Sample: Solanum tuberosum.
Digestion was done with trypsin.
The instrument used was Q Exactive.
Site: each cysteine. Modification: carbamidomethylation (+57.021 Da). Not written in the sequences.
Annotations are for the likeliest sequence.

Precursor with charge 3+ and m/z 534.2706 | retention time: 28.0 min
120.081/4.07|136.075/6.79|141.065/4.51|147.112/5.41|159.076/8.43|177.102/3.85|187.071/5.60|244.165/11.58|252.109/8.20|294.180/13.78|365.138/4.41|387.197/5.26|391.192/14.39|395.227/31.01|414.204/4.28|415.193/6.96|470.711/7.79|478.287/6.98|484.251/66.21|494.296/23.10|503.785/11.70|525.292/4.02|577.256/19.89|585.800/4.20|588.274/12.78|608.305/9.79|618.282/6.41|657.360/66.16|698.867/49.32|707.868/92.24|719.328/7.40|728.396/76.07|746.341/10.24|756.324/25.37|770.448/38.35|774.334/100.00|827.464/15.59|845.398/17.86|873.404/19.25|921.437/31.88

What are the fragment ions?
  147.112 y1 +K
  294.180 y2 +F
  395.227 y3 +T
  494.296 y4 +V
  657.360 y5 +Y
  728.396 y6 +A
  827.464 y7 +V
  707.868 y12++
  187.071 b2 +GE
  774.334 b7
  873.404 b8 +V
  698.867 y12-H2O++
  756.324 b7-H2O
  719.328 b13-NH3++
  159.076 a2
  746.341 a7
  120.081 F immonium
  136.075 Y immonium

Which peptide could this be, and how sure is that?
{"GESERSQVAYVTFK": "99%"}

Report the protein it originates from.
RRM domain-containing protein (KY290_030264, A0ABQ7UN42), residues 37 to 50 (not unique: other genes encoding it, 1).

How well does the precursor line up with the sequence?
Error in ppm: +0.4 (calculated m/z 534.2704).